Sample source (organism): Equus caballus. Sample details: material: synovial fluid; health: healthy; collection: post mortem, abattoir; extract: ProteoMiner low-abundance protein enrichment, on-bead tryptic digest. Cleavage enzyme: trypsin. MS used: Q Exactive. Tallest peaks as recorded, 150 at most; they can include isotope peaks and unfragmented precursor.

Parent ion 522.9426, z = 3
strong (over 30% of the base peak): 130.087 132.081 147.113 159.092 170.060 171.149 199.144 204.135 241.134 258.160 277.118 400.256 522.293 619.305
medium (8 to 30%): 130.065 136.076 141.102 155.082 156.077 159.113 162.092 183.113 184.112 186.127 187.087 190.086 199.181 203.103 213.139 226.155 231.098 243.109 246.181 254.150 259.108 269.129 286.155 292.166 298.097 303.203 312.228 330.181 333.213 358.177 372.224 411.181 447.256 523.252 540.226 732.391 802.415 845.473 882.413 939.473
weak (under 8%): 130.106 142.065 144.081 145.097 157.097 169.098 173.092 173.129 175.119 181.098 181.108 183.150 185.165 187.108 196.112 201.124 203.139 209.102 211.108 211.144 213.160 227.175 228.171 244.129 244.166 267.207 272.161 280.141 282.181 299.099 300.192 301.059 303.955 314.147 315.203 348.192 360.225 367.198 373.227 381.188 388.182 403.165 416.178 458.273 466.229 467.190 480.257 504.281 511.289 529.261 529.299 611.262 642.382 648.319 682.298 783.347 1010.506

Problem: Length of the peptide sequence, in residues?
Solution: It contains 14 residues.

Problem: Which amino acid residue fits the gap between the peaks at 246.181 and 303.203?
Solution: Observed difference: 57.022. Matching residue: glycine (G). Residue mass: 57.021.

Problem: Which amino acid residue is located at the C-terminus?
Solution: Lysine, i.e. K.

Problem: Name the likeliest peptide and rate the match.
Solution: WVVTAAHC(cam)IEPGVK 0.99

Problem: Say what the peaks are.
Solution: 159.092 Imm-W; 400.256 y4; 147.113 y1; 258.160 a2; 130.087 y1-NH3; 246.181 y2; 254.150 internal PGV; 802.415 y7; 303.203 y3; 540.226 internal HC(cam)IE; 286.155 b2; 411.181 internal HC(cam)I; 939.473 y8; 529.299 y5; 282.181 internal VVT-H2O; 381.188 internal TAAH; 642.382 y6; 272.161 internal VTA; 228.171 y2-H2O; 244.129 internal TAA; 511.289 y5-H2O; 300.192 internal VVT; 403.165 internal C(cam)IE; 280.141 internal AAH; 1010.506 y9

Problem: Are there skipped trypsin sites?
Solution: No, none.

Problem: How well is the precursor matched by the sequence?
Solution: The m/z should be 522.9414 in theory, so the error is +2.3 ppm.

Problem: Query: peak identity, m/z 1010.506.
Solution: Peak at m/z 1010.506, assigned y9: the last 9 residues (AHCIEPGVK), charge 1+.